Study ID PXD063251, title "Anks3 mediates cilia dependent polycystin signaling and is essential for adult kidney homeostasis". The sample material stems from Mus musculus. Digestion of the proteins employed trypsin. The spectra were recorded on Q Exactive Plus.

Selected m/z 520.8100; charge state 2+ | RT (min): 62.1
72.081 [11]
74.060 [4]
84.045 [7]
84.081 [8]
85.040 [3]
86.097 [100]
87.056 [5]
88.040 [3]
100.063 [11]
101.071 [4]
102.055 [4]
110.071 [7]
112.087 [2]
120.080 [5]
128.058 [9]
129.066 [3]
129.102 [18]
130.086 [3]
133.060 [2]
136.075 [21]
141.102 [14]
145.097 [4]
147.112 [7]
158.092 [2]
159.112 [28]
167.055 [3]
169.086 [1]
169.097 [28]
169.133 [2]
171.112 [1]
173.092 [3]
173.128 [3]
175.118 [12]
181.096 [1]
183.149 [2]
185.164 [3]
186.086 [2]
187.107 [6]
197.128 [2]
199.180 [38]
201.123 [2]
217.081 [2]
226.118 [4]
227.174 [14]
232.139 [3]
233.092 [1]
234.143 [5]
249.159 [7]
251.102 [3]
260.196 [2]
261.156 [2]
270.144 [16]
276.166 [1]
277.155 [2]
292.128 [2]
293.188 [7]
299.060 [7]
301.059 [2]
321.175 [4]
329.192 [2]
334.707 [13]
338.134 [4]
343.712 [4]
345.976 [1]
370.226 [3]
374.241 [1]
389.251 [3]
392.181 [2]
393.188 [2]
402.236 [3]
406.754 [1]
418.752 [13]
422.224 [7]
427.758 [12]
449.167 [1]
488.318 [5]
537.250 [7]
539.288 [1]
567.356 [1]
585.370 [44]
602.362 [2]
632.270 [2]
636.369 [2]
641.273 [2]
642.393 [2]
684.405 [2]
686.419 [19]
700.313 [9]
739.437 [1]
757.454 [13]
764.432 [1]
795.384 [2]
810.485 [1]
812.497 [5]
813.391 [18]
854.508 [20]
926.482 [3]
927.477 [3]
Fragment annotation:
72.081 imm V
74.060 imm T
86.097 imm L/I
112.087 imm R-NH3
145.097 int. AT-CO
158.092 y1-NH3
159.112 a2
169.097 b2-H2O
169.133 int. VP-CO
173.092 int. AT
175.118 y1
187.107 b2
197.128 int. VP
270.144 int. PAT
276.166 y2
293.188 y5++
334.707 y6-H2O++
343.712 y6++
370.226 y7-H2O++
389.251 y3
418.752 y8-H2O++
427.758 y8++
488.318 y4
567.356 y5-H2O
585.370 y5
686.419 y6
739.437 y7-H2O
757.454 y7
854.508 y8
Proposed sequence: SVPATPVLTR, 99%
Molecular formula: C46H81N13O14
Precursor mass error: +2.7 ppm
Bonds covered: 8 of 9
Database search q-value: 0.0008
Protein match: Coiled-coil domain-containing protein 120 (Ccdc120, A2AEV7)
Position in protein: 299-308